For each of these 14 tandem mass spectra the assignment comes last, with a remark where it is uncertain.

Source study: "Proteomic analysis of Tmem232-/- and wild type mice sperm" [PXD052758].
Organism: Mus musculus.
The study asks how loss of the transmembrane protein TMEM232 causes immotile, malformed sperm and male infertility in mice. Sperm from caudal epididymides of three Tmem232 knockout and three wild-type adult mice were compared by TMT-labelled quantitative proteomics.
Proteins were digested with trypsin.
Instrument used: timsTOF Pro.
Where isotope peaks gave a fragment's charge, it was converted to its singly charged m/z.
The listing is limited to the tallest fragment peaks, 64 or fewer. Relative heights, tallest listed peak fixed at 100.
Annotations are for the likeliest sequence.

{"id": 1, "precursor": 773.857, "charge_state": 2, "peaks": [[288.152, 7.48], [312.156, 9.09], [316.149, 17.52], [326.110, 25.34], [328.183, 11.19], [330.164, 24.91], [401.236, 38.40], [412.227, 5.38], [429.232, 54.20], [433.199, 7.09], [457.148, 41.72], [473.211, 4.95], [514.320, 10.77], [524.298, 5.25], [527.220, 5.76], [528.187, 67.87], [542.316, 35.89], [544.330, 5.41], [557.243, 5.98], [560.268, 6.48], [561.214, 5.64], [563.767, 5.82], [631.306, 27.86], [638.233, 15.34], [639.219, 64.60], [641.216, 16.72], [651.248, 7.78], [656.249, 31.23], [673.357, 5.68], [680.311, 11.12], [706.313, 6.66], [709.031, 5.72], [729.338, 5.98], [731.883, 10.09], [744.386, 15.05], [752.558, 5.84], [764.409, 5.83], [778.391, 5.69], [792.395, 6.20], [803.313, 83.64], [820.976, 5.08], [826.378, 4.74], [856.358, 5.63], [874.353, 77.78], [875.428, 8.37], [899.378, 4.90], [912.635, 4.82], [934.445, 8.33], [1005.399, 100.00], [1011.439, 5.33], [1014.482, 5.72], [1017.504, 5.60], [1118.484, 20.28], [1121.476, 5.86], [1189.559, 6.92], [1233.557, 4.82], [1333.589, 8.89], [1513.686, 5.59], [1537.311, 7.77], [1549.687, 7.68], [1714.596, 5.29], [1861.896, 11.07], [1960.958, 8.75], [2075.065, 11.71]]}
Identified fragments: {"b3-H2O": 312.156, "TDV internal": 316.149, "y2": 326.110, "DVI internal": 328.183, "b3": 330.164, "a4": 401.236, "b4": 429.232, "y3": 457.148, "a5": 514.320, "b5-H2O": 524.298, "y4": 528.187, "b5": 542.316, "y5-NH3": 639.219, "y5": 656.249, "b6": 673.357, "b7": 744.386, "y6": 803.313, "y7": 874.353, "y8": 1005.399, "y9": 1118.484}
Peptide candidates:
#1 ITDVIMAFQAMC[+47.9847]R - fairly high
Mods: trioxidation on C12 | Bonds covered: 9 of 12

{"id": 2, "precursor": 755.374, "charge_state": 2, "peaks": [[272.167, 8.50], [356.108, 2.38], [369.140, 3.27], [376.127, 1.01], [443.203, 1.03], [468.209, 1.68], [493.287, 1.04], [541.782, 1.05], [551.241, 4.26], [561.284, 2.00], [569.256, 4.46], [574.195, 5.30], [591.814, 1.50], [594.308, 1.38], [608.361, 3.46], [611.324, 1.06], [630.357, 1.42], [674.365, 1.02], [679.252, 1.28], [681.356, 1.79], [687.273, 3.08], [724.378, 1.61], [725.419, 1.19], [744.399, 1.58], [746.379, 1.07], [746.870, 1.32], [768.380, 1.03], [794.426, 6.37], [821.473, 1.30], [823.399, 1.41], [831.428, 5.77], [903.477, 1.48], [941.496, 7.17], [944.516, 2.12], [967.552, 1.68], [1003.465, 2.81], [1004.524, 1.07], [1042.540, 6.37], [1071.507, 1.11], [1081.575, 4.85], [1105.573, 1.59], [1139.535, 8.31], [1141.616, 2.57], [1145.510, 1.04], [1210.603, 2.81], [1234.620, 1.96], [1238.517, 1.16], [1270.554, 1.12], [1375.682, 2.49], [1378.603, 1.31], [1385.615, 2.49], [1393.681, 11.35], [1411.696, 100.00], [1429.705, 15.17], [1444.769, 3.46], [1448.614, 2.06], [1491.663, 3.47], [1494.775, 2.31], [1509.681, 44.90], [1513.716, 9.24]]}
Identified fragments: {"b4": 369.140, "b5": 468.209, "b6-H2O": 551.241, "b6": 569.256, "y5": 608.361, "y7": 794.426, "y8": 941.496, "y9": 1042.540, "y10": 1141.616}
Peptide candidates:
#1 Q[-17.0265]AGEVTFADAHRPK - very low

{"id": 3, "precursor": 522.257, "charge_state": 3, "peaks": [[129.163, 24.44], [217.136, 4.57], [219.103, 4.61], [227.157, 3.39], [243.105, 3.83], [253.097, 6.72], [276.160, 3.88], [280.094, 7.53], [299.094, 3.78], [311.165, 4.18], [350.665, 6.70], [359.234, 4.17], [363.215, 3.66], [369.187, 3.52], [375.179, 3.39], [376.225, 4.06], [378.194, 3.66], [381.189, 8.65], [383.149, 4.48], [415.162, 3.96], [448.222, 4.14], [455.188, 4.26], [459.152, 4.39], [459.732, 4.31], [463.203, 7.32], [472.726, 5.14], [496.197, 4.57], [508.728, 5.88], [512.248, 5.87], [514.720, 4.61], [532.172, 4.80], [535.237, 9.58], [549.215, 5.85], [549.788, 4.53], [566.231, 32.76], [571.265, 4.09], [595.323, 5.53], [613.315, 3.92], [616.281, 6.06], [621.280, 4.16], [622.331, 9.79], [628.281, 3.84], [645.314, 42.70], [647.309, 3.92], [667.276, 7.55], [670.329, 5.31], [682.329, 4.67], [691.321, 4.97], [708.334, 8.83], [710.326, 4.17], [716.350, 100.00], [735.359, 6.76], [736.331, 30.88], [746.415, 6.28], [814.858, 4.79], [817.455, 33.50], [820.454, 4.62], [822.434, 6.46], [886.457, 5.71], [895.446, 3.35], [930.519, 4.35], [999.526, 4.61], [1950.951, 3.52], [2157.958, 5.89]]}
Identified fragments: {"y3": 359.234, "b5": 566.231, "y5-NH3": 571.265, "y6-NH3": 628.281, "y6": 645.314, "y13-NH3(2+)": 670.329, "y7": 716.350, "b7": 736.331, "y9": 886.457, "y10": 999.526}
Peptide candidates:
#1 AHNQDLGLAGS[-18.0106]C[+57.0215]LAR - low

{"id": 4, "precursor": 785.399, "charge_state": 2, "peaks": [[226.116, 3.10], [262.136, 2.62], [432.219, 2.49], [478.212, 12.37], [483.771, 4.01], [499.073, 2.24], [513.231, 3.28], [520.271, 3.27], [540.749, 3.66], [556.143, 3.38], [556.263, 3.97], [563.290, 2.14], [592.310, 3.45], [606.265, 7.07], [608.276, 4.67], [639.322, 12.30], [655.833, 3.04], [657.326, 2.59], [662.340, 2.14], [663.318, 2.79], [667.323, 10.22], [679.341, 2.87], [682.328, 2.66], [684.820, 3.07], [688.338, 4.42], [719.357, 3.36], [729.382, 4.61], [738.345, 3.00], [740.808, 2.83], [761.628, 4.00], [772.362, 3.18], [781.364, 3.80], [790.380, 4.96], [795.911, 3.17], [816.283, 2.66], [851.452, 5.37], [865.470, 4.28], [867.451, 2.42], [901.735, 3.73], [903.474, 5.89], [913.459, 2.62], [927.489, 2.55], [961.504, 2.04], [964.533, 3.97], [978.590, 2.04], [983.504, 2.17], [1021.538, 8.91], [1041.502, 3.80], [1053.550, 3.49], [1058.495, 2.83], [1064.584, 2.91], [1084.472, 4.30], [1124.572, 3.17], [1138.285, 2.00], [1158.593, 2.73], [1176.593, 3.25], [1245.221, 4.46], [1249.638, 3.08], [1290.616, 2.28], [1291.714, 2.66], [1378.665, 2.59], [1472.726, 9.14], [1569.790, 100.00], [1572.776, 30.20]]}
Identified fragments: {"y2": 262.136, "y4": 478.212, "y6": 606.265, "a6": 639.322, "b6": 667.323, "y13-H2O(2+)": 679.341, "y13(2+)": 688.338, "y7": 719.357, "y8": 790.380, "b8": 851.452, "y9": 903.474, "b9": 964.533, "b10": 1021.538, "y11-H2O": 1158.593, "y11": 1176.593, "y14": 1472.726, "p": 1569.790}
Peptide candidates:
#1 PPQAC[+57.0215]ILAIGASEDK - high
Mods: carbamidomethylation on C5 | Bonds covered: 10 of 14

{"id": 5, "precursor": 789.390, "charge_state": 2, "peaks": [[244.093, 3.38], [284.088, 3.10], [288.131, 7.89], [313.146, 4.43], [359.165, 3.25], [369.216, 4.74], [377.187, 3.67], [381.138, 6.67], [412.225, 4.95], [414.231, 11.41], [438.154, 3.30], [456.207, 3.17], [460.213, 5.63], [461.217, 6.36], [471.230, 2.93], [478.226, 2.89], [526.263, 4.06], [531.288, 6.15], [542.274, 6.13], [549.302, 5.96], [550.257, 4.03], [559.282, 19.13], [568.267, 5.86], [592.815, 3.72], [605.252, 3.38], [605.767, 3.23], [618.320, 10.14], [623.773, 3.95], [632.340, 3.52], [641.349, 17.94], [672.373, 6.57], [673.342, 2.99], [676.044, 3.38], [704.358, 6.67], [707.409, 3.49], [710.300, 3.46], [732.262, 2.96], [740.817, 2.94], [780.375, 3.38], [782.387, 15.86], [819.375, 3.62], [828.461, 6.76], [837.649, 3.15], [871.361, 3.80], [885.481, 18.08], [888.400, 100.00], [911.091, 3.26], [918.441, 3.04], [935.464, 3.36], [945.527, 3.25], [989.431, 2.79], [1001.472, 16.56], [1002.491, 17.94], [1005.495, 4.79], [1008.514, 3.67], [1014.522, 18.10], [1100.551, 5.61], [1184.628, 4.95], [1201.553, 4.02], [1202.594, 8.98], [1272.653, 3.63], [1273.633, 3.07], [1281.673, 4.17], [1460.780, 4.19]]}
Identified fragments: {"b3-H2O": 288.131, "b4-H2O": 359.165, "b4": 377.187, "b5-H2O": 460.213, "b5": 478.226, "y10-NH3(2+)": 542.274, "b6-H2O": 559.282, "b7-H2O": 672.373, "p-H2O(2+)": 780.375, "y8-NH3": 871.361, "y8": 888.400, "y9": 1001.472, "y10": 1100.551, "y12": 1272.653}
Peptide candidates:
#1 FSAATVIPNC[+57.0215]GGDLR - fairly high
Mods: carbamidomethylation on C10 | Bonds covered: 5 of 14

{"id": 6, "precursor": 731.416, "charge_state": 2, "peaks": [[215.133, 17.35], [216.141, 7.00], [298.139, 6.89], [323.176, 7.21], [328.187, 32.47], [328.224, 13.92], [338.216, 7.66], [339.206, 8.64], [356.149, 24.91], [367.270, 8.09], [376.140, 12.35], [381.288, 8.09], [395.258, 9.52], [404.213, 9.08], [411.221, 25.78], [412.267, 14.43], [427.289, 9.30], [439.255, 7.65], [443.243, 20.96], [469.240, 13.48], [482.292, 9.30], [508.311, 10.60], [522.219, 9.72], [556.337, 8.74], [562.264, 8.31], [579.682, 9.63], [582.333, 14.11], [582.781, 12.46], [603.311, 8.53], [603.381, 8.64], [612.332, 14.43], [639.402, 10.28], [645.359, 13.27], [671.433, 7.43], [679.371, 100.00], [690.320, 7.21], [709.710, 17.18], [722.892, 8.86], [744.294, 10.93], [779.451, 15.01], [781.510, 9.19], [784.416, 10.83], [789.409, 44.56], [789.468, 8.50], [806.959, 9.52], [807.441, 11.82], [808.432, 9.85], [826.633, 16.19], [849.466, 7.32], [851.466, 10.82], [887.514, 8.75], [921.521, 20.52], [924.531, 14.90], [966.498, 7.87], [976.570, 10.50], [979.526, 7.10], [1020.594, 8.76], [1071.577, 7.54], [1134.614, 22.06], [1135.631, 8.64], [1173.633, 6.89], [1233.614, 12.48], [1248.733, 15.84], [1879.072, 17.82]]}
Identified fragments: {"IDV internal": 328.187, "b3": 328.224, "y3": 356.149, "b4": 443.243, "y4": 469.240, "y5": 582.333, "y6": 679.371, "p-NH3(2+)": 722.892, "y7": 807.441, "b9-NH3": 976.570, "y10": 1134.614}
Peptide candidates:
#1 TLIDVLQPLIAEH - high
Mods: none | Bonds covered: 7 of 12

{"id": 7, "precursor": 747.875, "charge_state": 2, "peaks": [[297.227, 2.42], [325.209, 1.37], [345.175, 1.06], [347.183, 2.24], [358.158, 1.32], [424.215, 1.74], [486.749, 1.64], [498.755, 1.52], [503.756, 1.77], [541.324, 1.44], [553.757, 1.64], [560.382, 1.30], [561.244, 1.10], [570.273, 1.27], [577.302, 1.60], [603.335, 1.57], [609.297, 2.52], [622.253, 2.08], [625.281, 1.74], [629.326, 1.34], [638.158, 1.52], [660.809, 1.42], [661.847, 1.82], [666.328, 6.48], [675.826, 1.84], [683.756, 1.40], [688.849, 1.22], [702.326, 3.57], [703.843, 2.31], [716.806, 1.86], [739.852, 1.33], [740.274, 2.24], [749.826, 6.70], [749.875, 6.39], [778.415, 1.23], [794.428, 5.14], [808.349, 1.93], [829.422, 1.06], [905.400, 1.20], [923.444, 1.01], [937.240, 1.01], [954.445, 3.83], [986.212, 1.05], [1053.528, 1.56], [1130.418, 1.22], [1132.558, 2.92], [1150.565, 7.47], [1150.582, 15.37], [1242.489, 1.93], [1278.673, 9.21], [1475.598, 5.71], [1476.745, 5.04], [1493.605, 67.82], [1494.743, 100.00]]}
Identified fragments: {"b3": 345.175, "b4-H2O": 424.215, "b10(2+)": 625.281, "y5": 666.328, "y11-NH3(2+)": 688.849, "y6": 794.428, "b7": 829.422, "y7": 954.445, "y8": 1053.528, "y9": 1150.582, "y10": 1278.673, "p": 1494.743}
Peptide candidates:
#1 TDKPVC[+57.0215]KPC[+57.0215]YVK - high
Mods: carbamidomethylation on C6 and carbamidomethylation on C9 | Bonds covered: 7 of 11

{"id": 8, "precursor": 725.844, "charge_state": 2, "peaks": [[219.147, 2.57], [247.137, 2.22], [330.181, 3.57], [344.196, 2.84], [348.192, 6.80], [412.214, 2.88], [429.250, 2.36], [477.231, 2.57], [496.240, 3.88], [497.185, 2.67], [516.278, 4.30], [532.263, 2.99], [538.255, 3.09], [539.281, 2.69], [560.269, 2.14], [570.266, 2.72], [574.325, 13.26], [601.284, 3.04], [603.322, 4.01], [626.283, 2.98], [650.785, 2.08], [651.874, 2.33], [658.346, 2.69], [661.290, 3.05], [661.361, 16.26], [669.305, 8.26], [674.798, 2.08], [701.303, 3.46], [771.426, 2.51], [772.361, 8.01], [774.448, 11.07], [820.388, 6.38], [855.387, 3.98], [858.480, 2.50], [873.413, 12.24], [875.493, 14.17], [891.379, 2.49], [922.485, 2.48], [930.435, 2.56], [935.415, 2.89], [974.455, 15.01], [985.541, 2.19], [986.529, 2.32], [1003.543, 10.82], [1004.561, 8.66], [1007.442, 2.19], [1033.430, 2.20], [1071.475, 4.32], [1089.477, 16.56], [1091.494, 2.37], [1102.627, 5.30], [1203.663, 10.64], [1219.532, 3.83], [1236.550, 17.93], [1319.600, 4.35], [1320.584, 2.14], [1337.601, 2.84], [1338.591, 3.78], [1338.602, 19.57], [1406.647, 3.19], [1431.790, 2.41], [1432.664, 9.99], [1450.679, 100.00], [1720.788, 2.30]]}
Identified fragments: -
Peptide candidates: unassigned

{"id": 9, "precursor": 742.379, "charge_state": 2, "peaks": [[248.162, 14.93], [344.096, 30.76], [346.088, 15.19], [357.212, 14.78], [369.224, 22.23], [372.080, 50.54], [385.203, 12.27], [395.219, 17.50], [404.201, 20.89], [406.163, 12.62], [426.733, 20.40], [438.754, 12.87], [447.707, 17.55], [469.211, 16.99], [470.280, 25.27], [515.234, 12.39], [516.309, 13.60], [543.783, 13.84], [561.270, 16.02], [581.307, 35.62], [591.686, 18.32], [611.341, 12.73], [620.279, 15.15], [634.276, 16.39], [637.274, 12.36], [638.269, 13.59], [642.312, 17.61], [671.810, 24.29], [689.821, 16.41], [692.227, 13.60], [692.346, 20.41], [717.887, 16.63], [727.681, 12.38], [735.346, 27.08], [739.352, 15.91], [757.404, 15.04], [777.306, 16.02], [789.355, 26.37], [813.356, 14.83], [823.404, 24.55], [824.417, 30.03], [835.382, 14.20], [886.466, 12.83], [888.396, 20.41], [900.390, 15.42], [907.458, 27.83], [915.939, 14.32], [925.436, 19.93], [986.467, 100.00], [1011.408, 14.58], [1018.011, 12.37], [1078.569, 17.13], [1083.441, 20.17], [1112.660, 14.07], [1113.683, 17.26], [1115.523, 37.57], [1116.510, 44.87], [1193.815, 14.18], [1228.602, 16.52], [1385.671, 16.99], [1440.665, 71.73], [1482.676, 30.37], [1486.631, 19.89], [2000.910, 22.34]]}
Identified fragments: {"y2": 248.162, "y4": 581.307, "y5-NH3": 692.346, "y6": 823.404, "y7": 986.467, "y8": 1115.523, "y9": 1228.602}
Peptide candidates:
#1 IAALEYNQWFTK - high
Mods: none | Bonds covered: 6 of 11

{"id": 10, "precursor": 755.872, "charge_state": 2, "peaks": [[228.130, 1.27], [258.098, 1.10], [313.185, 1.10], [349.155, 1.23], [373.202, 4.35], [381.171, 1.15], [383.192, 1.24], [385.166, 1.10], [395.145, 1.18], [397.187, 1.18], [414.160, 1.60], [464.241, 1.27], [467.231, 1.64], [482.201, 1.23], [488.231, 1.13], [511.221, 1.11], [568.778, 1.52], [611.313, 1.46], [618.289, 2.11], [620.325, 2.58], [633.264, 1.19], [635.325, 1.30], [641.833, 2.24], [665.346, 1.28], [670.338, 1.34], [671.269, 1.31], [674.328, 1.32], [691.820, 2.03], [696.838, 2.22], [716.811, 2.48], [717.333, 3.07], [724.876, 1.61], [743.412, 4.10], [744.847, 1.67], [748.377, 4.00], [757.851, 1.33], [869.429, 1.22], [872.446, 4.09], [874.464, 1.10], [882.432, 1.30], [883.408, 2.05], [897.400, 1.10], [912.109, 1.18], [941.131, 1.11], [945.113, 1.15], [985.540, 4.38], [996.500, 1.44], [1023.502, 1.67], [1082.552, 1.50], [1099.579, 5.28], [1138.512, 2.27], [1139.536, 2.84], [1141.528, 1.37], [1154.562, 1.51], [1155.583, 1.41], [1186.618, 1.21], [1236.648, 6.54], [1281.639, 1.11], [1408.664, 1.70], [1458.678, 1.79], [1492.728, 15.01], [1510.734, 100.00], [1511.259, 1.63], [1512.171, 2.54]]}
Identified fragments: -
Peptide candidates: no reliable match

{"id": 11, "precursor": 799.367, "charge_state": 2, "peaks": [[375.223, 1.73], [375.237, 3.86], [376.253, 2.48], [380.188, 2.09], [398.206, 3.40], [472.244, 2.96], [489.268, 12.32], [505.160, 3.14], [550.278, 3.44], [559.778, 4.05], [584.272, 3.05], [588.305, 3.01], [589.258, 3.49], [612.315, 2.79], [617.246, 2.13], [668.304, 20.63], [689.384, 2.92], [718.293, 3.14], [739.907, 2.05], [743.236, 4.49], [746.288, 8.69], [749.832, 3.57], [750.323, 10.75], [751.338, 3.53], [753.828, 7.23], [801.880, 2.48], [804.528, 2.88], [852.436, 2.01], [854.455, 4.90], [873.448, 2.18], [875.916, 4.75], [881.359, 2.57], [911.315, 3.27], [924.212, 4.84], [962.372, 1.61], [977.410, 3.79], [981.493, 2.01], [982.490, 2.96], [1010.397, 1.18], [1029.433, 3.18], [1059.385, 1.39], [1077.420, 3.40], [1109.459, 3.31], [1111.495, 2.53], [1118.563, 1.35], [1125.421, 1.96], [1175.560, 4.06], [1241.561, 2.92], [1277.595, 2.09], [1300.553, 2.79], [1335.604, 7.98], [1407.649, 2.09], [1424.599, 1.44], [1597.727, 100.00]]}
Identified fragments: {"y3": 375.223, "y4-NH3": 472.244, "y4": 489.268, "y9(2+)": 559.778, "b5": 617.246, "y11(2+)": 668.304, "y6": 689.384, "a6": 718.293, "b6": 746.288, "y12(2+)": 749.832, "y7": 852.436, "y8": 981.493, "b8": 1010.397, "b9": 1109.459, "y9": 1118.563, "y10": 1175.560, "y11": 1335.604, "p": 1597.727}
Peptide candidates:
#1 VYC[+57.0215]GHEYTVNN[+0.9840]LK - fairly high
#2 VYC[+57.0215]GHEYTVN[+0.9840]NLK - very low
Mods: carbamidomethylation on C3 and deamidation on N11 | Bonds covered: 10 of 12

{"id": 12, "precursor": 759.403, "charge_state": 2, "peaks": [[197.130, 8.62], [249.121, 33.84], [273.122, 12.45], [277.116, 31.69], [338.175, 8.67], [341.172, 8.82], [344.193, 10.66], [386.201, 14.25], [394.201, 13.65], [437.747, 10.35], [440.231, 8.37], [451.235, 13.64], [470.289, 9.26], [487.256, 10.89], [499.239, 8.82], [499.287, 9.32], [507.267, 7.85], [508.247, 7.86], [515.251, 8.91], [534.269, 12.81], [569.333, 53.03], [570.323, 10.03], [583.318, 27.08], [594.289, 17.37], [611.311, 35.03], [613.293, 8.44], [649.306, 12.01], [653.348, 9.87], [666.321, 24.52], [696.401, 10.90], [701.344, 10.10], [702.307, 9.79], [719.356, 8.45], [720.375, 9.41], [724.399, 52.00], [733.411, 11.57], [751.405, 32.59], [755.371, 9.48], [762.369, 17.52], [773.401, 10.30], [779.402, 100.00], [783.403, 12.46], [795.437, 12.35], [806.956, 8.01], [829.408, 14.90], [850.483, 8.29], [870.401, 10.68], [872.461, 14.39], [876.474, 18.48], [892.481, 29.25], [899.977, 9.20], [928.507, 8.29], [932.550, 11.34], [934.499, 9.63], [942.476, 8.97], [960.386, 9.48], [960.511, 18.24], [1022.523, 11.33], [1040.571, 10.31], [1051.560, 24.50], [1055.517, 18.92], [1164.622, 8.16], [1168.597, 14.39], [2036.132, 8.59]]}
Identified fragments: {"a2": 249.121, "b2": 277.116, "b4": 487.256, "b7": 783.403, "y9": 960.511, "b10": 1055.517, "b11": 1168.597}
Peptide candidates:
#1 EFIPAPQGTNILFA - medium

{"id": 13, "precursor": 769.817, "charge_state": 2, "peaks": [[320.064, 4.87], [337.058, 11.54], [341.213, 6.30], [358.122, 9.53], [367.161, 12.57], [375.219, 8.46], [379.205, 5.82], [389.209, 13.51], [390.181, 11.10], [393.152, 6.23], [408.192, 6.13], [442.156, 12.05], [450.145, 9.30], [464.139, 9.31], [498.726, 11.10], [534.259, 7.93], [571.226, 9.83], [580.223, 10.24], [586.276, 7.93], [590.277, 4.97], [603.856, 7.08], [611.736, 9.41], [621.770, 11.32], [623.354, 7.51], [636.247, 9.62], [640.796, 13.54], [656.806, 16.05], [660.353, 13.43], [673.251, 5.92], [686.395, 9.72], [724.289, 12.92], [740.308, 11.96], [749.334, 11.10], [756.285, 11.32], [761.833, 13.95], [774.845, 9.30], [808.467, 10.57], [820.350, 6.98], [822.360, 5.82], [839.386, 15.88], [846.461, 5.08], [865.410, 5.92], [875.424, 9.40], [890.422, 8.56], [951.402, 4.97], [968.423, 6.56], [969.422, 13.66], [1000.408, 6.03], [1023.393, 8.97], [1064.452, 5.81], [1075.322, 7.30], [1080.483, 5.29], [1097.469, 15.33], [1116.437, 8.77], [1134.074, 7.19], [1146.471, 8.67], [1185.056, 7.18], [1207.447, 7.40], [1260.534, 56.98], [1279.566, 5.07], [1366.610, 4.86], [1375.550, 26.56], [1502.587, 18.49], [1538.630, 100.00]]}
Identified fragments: {"y4": 389.209, "b3": 442.156, "y11-H2O(2+)": 621.770, "y7": 740.308, "y8-NH3": 822.360, "y8": 839.386, "y9-NH3": 951.402, "y9": 968.423, "y10": 1097.469, "b10": 1207.447, "y11": 1260.534, "y12": 1375.550}
Peptide candidates:
#1 YDYEEVEAEGANK with a sodium ion in place of a proton (+21.982 Da) (unlocalised) - fairly high

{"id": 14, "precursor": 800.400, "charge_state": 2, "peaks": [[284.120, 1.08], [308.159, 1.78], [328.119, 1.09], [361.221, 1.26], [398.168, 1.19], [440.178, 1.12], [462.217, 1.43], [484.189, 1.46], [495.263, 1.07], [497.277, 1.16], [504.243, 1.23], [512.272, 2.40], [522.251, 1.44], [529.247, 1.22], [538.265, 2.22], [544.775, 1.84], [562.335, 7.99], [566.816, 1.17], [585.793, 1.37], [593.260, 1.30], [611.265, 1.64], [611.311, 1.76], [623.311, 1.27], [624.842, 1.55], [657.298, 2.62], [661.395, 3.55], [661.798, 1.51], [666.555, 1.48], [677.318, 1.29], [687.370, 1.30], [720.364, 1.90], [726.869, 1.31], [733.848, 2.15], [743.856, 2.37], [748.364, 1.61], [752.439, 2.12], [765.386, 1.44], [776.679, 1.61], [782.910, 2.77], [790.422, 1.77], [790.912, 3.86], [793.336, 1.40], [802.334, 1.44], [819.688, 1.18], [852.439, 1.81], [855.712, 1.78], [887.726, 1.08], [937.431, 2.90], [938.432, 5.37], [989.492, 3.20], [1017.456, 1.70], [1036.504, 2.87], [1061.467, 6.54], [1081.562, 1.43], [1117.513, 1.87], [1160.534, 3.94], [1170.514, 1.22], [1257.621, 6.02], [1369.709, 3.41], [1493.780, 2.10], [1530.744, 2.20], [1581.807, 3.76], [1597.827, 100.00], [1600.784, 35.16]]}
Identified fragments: {"b3": 284.120, "y9(2+)": 544.775, "b11-H2O(2+)": 593.260, "b6": 611.311, "b12-H2O(2+)": 661.798, "a7": 720.364, "b7": 748.364, "y7": 852.439, "y8": 989.492, "b10": 1017.456}
Peptide candidates:
#1 APDVEVHGPDWHLK - low